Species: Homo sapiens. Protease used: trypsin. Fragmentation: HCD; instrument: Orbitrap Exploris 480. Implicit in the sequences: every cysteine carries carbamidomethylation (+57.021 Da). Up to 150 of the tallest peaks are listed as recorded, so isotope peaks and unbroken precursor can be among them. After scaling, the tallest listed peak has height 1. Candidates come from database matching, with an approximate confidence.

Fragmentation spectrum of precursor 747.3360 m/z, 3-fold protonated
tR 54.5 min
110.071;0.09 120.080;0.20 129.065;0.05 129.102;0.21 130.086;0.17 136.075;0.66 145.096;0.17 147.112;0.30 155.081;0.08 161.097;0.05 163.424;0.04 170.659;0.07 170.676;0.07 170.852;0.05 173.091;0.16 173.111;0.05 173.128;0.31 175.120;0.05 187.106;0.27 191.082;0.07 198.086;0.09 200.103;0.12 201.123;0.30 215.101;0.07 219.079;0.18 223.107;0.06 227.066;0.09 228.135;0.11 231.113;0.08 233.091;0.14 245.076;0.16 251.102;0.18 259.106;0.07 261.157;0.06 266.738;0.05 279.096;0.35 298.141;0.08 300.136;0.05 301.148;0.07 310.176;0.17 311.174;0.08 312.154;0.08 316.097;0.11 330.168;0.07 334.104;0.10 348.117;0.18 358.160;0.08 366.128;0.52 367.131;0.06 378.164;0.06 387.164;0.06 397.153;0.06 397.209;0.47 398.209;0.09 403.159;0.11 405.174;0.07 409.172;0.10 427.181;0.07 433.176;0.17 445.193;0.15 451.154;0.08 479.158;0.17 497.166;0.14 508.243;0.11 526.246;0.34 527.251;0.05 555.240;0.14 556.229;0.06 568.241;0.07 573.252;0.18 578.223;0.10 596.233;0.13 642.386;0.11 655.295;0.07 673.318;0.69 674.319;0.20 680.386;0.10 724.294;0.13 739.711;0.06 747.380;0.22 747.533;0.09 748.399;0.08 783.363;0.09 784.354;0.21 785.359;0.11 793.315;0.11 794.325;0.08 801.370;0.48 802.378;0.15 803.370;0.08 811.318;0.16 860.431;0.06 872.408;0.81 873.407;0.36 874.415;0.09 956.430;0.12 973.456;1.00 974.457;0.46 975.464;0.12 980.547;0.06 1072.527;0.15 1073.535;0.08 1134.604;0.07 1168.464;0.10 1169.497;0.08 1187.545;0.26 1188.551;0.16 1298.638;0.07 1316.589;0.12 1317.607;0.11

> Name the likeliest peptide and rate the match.
YDSMVQSLEDVTAQFESYK [99%]

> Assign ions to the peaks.
147.112	y1
310.176	y2
397.209	y3
526.246	y4
673.318	y5
801.370	y6
872.408	y7
973.456	y8
1072.527	y9
1187.545	y10
1316.589	y11
279.096	b2
366.128	b3
497.166	b4
596.233	b5
724.294	b6
811.318	b7
1168.464	b10
129.102	y1-H2O
130.086	y1-NH3
508.243	y4-H2O
655.295	y5-H2O
783.363	y6-H2O
784.354	y6-NH3
956.430	y8-NH3
348.117	b3-H2O
479.158	b4-H2O
578.223	b5-H2O
793.315	b7-H2O
251.102	a2
568.241	a5
145.096	internal TA-CO
155.081	internal TA-H2O
173.091	internal TA
173.128	internal SL-CO
187.106	internal DV-CO
191.082	internal SM-CO
200.103	internal AQ
201.123	internal SL
215.101	internal DV
219.079	internal SM
227.066	internal ED-H2O
231.113	internal MV
245.076	internal ED
301.148	internal TAQ
316.097	internal DSM-H2O
334.104	internal DSM
358.160	internal LED
387.164	internal QFE-H2O
405.174	internal QFE
433.176	internal DSMV
445.193	internal SLED
120.080	F immonium
136.075	Y immonium
367.131	b3 isotope
398.209	y3 isotope
527.251	y4 isotope
674.319	y5 isotope
785.359	y6-NH3 isotope
794.325	b7-H2O isotope
802.378	y6 isotope
873.407	y7 isotope
874.415	y7 2nd isotope
974.457	y8 isotope
975.464	y8 2nd isotope
1073.535	y9 isotope
1188.551	y10 isotope

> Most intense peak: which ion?
m/z 973.456 corresponds to y8, i.e. the last 8 residues (TAQFESYK), charge 1+.

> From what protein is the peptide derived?
Hyaluronan mediated motility receptor (HMMR, O75330), residues 445 to 463.